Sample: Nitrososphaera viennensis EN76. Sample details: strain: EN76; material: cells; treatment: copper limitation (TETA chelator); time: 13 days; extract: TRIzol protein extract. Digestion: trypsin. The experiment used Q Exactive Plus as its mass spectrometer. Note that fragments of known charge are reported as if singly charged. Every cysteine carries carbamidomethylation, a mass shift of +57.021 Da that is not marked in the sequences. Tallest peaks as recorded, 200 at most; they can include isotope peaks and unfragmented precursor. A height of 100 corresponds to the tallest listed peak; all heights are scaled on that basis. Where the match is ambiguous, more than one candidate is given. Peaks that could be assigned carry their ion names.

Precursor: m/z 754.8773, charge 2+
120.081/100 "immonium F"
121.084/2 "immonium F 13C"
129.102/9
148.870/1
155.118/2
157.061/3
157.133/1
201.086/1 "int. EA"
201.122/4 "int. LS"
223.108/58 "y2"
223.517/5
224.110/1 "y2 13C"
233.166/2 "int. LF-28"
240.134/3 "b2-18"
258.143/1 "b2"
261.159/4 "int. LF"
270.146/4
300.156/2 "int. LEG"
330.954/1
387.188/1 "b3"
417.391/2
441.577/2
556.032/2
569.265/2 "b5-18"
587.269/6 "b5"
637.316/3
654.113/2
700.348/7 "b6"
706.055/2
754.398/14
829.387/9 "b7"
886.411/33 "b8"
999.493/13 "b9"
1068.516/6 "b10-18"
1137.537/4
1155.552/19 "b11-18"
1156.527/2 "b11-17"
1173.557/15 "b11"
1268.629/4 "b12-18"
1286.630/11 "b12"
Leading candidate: KEEEALEGLSSLFG [0.99]
Molecular formula: C66H105N15O25
Mass error: -0.4 ppm
Organism: Nitrososphaera viennensis
Measured neutral mass: 1507.740 Da
Order not fixed by the main ion series: K1-E2, E4-A5, F13-G14